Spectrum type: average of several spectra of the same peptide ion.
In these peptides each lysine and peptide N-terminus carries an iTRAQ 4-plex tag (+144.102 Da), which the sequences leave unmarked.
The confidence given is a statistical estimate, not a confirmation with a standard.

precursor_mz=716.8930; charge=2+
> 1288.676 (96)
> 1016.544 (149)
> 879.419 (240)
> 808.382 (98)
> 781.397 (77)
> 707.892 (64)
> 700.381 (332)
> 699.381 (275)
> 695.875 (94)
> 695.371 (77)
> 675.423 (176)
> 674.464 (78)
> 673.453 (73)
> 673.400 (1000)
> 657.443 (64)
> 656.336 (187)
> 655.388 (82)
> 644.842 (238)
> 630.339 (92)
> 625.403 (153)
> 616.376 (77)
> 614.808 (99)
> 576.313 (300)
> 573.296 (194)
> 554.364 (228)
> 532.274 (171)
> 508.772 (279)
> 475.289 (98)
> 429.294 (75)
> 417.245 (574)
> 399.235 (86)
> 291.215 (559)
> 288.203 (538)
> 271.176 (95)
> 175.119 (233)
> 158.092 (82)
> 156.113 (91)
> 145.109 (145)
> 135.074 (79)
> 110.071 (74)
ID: HKAFEDELR (very strong)
Mods: only the fixed ones
Formula: C58[13C]6H101N17[15N]2O18
Bonds covered: 7 of 8
Residues whose order the peaks leave open: F4-E5
Peak identities: 110.071 is imm(H); 145.109 is intact tag; 158.092 is y1-NH3; 175.119 is y1; 271.176 is y2-NH3; 288.203 is y2; 399.235 is y3-H2O; 417.245 is y3; 508.772 is b6++; 532.274 is y4; 554.364 is b2; 573.296 is b7++; 576.313 is y8++; 625.403 is b3; 707.892 is parent-H2O++; 808.382 is y6; 879.419 is y7; 1016.544 is b6

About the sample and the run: Derived from Plasmodium falciparum. Peptides were fragmented with HCD.